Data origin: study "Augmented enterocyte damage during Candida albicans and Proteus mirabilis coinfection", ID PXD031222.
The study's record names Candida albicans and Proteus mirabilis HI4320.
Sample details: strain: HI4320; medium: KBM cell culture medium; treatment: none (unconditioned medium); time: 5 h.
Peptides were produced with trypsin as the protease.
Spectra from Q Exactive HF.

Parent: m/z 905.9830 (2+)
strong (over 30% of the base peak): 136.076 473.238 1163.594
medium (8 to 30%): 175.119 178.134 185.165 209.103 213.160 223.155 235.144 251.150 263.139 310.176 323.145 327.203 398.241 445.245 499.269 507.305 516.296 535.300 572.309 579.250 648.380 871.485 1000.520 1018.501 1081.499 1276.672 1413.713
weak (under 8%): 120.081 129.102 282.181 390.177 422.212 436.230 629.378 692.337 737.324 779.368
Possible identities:
  IVNAHIYENQLPLMR 99%
Calculated monoisotopic mass: 1809.9560 Da
Precursor error: -2.5 ppm
Matched intensity: 75%
Bonds covered: 10 of 14
Source protein: Thymidylate synthase (thyA, B4F2G6)
Protein positions: 217-231
Species: Proteus mirabilis
Measured neutral mass: 1809.951 Da
Order taken from the database: I1-V2, N9-Q10, P12-M14
Interpreted peaks: 136.076 -> imm(Y), 175.119 -> y1, 185.165 -> a2, 209.103 -> internal AH, 213.160 -> b2, 223.155 -> internal HI-CO, 251.150 -> internal HI, 310.176 -> b3-NH3, 323.145 -> internal NAH, 327.203 -> b3, 398.241 -> b4, 422.212 -> internal VNAH, 436.230 -> internal NAHI, 499.269 -> y4-NH3, 507.305 -> a5, 516.296 -> y4, 535.300 -> b5, 629.378 -> y5, 648.380 -> b6, 871.485 -> y7, 1000.520 -> y8, 1163.594 -> y9, 1276.672 -> y10, 1413.713 -> y11